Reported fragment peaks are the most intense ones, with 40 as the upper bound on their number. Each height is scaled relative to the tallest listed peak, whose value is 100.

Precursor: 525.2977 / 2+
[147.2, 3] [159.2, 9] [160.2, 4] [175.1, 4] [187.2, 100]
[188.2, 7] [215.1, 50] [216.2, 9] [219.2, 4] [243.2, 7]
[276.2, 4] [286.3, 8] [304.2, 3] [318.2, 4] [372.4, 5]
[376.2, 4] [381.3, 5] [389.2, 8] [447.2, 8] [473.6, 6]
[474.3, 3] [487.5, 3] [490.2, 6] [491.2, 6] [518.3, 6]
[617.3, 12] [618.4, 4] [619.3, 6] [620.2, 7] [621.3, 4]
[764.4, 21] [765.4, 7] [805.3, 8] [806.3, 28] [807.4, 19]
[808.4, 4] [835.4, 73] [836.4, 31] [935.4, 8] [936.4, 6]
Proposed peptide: TLAFVEIEK
Estimated confidence: confident
Lower-ranked matches: none
Mods: none
Elemental formula: C49H80N10O15
Monoisotopic mass: 1048.5805 Da
Explained intensity: 64%
Precursor neutral mass: 1048.581 Da
Termini: one end was not made by the enzyme
Peaks accounted for: 147.2 -> y1, 187.2 -> a2, 215.1 -> b2, 276.2 -> y2, 286.3 -> b3, 389.2 -> y3, 518.3 -> y4, 617.3 -> y5, 618.4 -> y5 iso1, 764.4 -> y6, 765.4 -> y6 iso1, 835.4 -> y7, 836.4 -> y7 iso1

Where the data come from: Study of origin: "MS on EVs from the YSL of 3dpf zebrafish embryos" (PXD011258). The sample under study is from Danio rerio. Peptides were generated by digestion with trypsin. Fragment spectra were generated by HCD and measured on LTQ Orbitrap. Fragment m/z values are accurate only to about 0.5.